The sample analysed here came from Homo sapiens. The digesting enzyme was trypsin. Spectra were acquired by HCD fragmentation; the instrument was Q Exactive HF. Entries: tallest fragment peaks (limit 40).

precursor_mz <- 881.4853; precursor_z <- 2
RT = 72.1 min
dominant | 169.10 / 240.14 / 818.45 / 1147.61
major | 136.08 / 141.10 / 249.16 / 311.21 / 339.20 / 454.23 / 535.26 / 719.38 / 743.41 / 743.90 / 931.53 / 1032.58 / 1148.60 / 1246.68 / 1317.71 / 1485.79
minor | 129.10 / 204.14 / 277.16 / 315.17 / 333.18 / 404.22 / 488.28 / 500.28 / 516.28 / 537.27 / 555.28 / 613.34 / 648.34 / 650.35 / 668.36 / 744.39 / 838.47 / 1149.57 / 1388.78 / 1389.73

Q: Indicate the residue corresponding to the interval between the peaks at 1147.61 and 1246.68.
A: Peak-to-peak difference 99.07; matches valine (V), residue mass 99.07.

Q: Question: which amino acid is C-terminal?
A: K = lysine.

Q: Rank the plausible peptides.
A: LYPAAVDTIVAIMAEGK [0.99]

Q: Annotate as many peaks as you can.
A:
- y2+, 204.14
- y3+, 333.18
- y4+, 404.22
- y5+, 535.26
- y6+, 648.34
- y7+, 719.38
- y8+, 818.45
- y9+, 931.53
- y10+, 1032.58
- y11+, 1147.61
- y12+, 1246.68
- y13+, 1317.71
- y15+, 1485.79
- y15++, 743.41
- b2+, 277.16
- b5+, 516.28
- y1-H2O+, 129.10
- y3-H2O+, 315.17
- y13-H2O++, 650.35
- a2+, 249.16
- PA-CO internal, 141.10
- PA internal, 169.10
- PAA internal, 240.14
- PAAV internal, 339.20
- PAAVD internal, 454.23
- PAAVDT internal, 555.28
- Y immonium, 136.08

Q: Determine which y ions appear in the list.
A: y2, y3, y4, y5, y6, y7, y8, y9, y10, y11, y12, y13 and y15.

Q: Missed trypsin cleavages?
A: Zero.

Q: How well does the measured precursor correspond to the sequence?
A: Error in ppm: +10.1 (calculated m/z 881.4764).